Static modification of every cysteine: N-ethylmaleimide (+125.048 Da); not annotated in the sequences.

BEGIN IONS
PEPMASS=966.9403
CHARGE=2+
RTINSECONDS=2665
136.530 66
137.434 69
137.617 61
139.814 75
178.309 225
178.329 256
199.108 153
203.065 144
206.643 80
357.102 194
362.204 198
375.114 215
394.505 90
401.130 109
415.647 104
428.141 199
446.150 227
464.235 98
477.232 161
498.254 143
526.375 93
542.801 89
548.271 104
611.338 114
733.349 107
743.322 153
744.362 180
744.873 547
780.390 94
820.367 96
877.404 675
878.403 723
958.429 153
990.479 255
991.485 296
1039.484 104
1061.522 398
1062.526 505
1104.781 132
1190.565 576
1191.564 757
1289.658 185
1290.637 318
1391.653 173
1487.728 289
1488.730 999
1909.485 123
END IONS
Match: SDGDAPTVEALGSNAADGASK
Chance of being right: 99%
Mods: none
Elemental formula: C77H125N23O35
Matched intensity: 65%
Protein match: BY PROTMAP: gi|472586103|gb|EMS23645.1| Frequency clock protein [Rhodosporidium toruloides NP11] gi|647395492|emb|CDR36945.1| RHTO0S02e08900g1_1 [Rhodosporidium toruloides] (FGENESH: predicted gene_1.181, A0A0K3C7A0)
Fragment ions: 199.108 -> int PT, 203.065 -> b2, 357.102 -> b4-18, 362.204 -> y4, 375.114 -> b4, 428.141 -> b5-18, 446.150 -> b5, 477.232 -> y5, 498.254 -> int PTVEA, 548.271 -> y6, 611.338 -> int PTVEAL, 733.349 -> y8, 743.322 -> b8, 744.362 -> y16(2+), 820.367 -> y9, 877.404 -> y10, 878.403 -> y10+i, 958.429 -> prec-17(2+), 990.479 -> y11, 991.485 -> y11+i, 1061.522 -> y12, 1062.526 -> y12+i, 1190.565 -> y13, 1191.564 -> y13+i, 1289.658 -> y14, 1487.728 -> y16

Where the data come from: Species in the dataset: Yarrowia lipolytica and Rhodotorula toruloides. Experimental condition: strain: IFO0880; material: cells; method: label-free data-dependent acquisition, Orbitrap Fusion Lumos. Digested with trypsin. The fragmentation method was HCD.